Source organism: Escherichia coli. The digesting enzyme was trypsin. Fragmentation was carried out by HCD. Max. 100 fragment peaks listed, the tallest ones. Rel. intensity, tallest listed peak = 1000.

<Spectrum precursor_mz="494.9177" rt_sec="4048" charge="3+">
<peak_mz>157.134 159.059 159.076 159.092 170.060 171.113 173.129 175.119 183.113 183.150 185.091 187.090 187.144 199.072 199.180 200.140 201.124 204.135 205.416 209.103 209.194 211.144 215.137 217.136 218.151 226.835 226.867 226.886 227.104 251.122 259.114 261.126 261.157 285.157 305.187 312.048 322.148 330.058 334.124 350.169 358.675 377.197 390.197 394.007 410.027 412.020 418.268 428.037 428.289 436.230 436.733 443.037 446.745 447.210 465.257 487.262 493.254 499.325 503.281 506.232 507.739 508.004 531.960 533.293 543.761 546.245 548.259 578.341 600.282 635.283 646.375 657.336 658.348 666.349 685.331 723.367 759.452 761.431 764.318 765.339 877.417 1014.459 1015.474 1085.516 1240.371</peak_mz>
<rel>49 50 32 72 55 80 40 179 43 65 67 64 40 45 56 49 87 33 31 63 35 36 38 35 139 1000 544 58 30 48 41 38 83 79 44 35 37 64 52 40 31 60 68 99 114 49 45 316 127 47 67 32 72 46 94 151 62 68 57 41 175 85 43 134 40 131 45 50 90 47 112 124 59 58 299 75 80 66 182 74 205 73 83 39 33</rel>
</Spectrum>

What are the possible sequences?
LGLNAHLEEEMAR (0.99)

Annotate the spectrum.
171.113: b2
175.119: y1
377.197: y3
506.232: y4
507.739: y8++
600.282: y10++
635.283: y5
685.331: y12++
764.318: y6
877.417: y7
1014.459: y8
1085.516: y9